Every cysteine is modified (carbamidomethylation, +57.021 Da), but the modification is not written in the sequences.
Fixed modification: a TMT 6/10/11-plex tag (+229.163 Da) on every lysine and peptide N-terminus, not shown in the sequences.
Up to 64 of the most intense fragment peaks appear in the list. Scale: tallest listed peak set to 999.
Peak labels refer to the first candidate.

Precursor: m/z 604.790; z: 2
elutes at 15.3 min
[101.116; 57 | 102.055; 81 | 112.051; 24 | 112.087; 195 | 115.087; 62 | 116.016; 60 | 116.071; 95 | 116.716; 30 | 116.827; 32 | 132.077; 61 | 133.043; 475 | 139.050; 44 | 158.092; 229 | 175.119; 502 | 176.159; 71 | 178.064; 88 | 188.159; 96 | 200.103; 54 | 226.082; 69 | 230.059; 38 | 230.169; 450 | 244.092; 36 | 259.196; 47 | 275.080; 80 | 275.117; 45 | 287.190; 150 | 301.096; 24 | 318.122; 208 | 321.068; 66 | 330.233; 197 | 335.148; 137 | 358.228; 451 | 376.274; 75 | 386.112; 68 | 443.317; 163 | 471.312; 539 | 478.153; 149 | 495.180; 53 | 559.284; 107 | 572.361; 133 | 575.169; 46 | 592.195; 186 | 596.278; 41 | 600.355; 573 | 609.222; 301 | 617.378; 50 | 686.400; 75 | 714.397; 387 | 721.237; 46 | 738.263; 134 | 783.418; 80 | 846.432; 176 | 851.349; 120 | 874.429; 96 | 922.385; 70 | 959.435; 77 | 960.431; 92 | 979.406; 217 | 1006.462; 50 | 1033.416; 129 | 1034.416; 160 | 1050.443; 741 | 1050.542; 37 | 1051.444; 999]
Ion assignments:
ion	m/z
y1 +R	175.119
y2 +C	335.148
y3 +C	495.180
y4 +N	609.222
y5 +E	738.263
y6 +I	851.349
y7 +A	922.385
b1 +G	287.190
b2 +A	358.228
b3 +I	471.312
b4 +E	600.355
b5 +N	714.397
b6 +C	874.429
y1-NH3	158.092
y2-NH3	318.122
y3-NH3	478.153
y4-NH3	592.195
y5-NH3	721.237
a1	259.196
a2	330.233
a3	443.317
a4	572.361
a5	686.400
a6	846.432
prec-NH3 2+	596.278
internal EN-H2O	226.082
internal EN	244.092
internal NC	275.080
internal CC	321.068
E immonium	102.055
R-NH3 immonium	112.087
C(cam) immonium	133.043
cleaved tag	230.169
Candidate: GAIENCCR [high, 99%]
Elemental formula: C44[13C]4H82N15[15N]O16S2 | Monoisotopic mass: 1207.5641 Da | Matched intensity: 63% | Neutral mass: 1207.565 Da | Stretches of unproven order: none

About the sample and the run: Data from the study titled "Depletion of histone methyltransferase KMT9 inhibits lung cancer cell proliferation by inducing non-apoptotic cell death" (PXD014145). The sample was sourced from Homo sapiens. The sample: strain: A549; material: cells; time: 3 days after transfection; medium: DMEM with 10% fetal calf serum; mixed conditions: siControl and siKMT9alpha knock-down, 4 replicates each. The proteins had been digested by trypsin. Recorded with HCD fragmentation (instrument: Q Exactive).